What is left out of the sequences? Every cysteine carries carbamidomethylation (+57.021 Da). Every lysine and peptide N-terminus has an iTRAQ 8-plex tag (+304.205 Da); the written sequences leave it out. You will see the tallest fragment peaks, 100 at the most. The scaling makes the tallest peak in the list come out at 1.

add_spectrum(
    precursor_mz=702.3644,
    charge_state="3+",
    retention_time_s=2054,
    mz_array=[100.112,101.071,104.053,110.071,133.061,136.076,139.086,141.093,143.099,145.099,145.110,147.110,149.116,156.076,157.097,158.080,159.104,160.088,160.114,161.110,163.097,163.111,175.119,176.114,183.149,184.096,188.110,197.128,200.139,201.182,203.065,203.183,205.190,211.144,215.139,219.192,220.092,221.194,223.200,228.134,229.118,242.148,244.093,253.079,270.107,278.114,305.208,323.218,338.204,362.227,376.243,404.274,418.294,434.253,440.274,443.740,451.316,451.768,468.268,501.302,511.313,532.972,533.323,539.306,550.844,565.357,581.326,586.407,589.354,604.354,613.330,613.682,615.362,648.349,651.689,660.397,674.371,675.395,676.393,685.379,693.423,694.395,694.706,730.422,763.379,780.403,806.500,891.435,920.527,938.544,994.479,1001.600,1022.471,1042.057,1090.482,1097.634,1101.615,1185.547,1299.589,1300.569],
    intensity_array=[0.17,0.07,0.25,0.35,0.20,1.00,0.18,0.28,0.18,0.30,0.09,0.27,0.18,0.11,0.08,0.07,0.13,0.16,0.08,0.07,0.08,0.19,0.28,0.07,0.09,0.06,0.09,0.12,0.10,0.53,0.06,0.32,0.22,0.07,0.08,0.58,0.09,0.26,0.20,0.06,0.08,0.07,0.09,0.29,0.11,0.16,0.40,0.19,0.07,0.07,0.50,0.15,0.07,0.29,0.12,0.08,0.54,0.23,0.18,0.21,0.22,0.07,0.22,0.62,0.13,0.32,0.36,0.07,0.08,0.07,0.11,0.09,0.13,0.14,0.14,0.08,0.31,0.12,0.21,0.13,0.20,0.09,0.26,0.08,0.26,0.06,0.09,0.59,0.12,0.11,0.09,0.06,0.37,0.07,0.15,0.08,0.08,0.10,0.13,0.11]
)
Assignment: EVDDQMYNIQNK, near certain
Mods: only the fixed ones; Molecular formula: C76[13C]14H145N23[15N]2O30S; Calculated monoisotopic mass: 2104.0720 Da; Error: -0.3 ppm; Intensity explained: 27%; Species: Penaeus vannamei; Order not fixed by the main ion series: none
Peaks accounted for:
immonium Q 101.071
immonium M 104.053
immonium Y 136.076
b1 434.253
y1 451.316
b2 533.323
y2 565.357
b3 648.349
y3-NH3 676.393
y3 693.423
b4 763.379
y4 806.500
b5 891.435
a6 994.479
b6 1022.471
b7 1185.547
b8 1299.589

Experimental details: Organism of origin: Penaeus vannamei. Sample conditions: material: hepatopancreas; treatment: white spot syndrome virus infection; time: 12 h post infection. Cleaved with trypsin. Spectrometer: Q Exactive HF.